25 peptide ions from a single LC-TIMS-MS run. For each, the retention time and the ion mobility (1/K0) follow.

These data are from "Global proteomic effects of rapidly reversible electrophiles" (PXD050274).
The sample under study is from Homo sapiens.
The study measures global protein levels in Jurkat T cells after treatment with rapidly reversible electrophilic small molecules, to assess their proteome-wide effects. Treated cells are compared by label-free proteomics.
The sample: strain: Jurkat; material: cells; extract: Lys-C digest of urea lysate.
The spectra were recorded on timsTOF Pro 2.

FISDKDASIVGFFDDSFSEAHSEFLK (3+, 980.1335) RT 47.1 min; 1/K0 = 1.015
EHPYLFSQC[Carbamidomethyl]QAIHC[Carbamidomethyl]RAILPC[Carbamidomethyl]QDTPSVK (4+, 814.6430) RT 31.4 min; 1/K0 = 0.966
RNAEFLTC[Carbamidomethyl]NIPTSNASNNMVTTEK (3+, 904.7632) RT 30.7 min; 1/K0 = 0.973
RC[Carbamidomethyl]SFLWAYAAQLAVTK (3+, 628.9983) RT 42.8 min; 1/K0 = 0.897
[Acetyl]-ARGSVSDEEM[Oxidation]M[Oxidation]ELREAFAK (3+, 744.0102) RT 32.8 min; 1/K0 = 0.929
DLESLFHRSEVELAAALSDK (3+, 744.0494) RT 49.8 min; 1/K0 = 0.881
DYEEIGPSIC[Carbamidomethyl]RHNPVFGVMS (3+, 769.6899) RT 38.4 min; 1/K0 = 0.861
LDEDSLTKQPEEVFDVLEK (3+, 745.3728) RT 41.0 min; 1/K0 = 0.871
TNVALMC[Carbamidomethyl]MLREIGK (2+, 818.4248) RT 41.3 min; 1/K0 = 1.086
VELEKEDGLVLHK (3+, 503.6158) RT 25.6 min; 1/K0 = 0.772
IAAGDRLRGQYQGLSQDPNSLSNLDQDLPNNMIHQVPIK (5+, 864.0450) RT 37.7 min; 1/K0 = 1.048
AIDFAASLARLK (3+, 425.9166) RT 37.3 min; 1/K0 = 0.743
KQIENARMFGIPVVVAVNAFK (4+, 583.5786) RT 42.2 min; 1/K0 = 0.876
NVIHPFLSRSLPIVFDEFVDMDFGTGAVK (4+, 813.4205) RT 51.4 min; 1/K0 = 0.893
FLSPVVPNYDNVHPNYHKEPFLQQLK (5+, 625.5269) RT 35.2 min; 1/K0 = 0.913
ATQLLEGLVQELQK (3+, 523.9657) RT 45.8 min; 1/K0 = 0.804
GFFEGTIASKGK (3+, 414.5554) RT 27.1 min; 1/K0 = 0.711
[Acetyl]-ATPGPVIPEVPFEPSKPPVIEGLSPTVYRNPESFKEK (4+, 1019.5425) RT 42.8 min; 1/K0 = 1.025
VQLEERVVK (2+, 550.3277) RT 21.1 min; 1/K0 = 0.857
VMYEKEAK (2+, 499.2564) RT 14.3 min; 1/K0 = 0.814
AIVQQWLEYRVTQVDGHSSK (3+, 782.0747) RT 35.5 min; 1/K0 = 0.978
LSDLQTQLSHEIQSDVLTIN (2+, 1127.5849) RT 44.6 min; 1/K0 = 1.208
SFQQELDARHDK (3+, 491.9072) RT 20.0 min; 1/K0 = 0.731
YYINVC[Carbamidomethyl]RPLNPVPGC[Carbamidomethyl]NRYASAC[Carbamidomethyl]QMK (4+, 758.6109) RT 31.1 min; 1/K0 = 0.963
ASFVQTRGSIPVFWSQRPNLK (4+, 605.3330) RT 35.9 min; 1/K0 = 0.885